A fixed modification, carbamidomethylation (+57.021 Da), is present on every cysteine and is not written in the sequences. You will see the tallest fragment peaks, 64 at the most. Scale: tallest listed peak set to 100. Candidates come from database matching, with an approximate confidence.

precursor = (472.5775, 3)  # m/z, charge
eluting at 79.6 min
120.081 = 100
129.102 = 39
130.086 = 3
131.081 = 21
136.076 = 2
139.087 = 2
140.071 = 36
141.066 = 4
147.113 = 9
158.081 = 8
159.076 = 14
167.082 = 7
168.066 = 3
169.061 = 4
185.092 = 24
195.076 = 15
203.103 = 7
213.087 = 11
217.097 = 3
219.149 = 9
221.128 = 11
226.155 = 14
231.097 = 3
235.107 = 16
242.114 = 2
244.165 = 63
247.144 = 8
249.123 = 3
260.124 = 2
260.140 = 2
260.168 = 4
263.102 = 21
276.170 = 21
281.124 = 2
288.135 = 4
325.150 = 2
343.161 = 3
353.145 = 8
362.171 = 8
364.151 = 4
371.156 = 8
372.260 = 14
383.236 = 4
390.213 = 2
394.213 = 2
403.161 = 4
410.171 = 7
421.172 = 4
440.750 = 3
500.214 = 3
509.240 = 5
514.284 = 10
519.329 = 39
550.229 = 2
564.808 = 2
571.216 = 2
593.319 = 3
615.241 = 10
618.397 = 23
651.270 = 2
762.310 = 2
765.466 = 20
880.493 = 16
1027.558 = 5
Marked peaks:
- y1, 147.11
- y2, 244.17
- y3, 372.26
- y4, 519.33
- y4 2+, 260.17
- y5, 618.40
- y6, 765.47
- y6 2+, 383.24
- y7, 880.49
- y7 2+, 440.75
- y8, 1027.56
- y8 2+, 514.28
- y9 2+, 564.81
- y10 2+, 593.32
- b2, 231.10
- y1-H2O, 129.10
- y1-NH3, 130.09
- y2-H2O, 226.16
- b2-H2O, 213.09
- b4-H2O, 371.16
- a2, 203.10
- a3, 260.12
- internal TG-CO, 131.08
- internal TG-H2O, 141.07
- internal TG, 159.08
- internal FV-CO, 219.15
- internal TF-CO, 221.13
- internal FD-CO, 235.11
- internal FV, 247.14
- internal TF, 249.12
- internal FD, 263.10
- internal FK, 276.17
- internal DFV, 362.17
- internal TFD, 364.15
- internal FVF, 394.21
- internal FDF, 410.17
- internal GTFD, 421.17
- internal FDFV, 509.24
- imm(F), 120.08
Call: ETGTFDFVFKPK
Confidence in the match: 99%
Lower-ranked matches: -
Formula: C68H98N14O19
Monoisotopic mass: 1414.7133 Da
Share of listed intensity explained: 78%
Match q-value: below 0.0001
Source protein: E3 SUMO-protein ligase RanBP2-like (LOC113492734, A0A7E5VD10)
Precursor neutral mass: 1414.711 Da
Residues whose order the peaks leave open: E1-T2

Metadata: Species: Trichoplusia ni. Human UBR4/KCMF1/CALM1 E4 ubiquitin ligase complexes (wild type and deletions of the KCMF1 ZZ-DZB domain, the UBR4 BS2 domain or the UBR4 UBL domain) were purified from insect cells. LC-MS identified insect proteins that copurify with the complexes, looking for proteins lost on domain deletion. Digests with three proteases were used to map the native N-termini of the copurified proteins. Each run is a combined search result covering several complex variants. Recorded for this sample: strain: High Five cells; material: purified recombinant human UBR4/KCMF1/CALM1 complex with copurified insect proteins; extract: HisTrap affinity and size-exclusion purification. Peptides were produced with trypsin as the protease. Which instrument and fragmentation? Orbitrap Exploris 480 and HCD.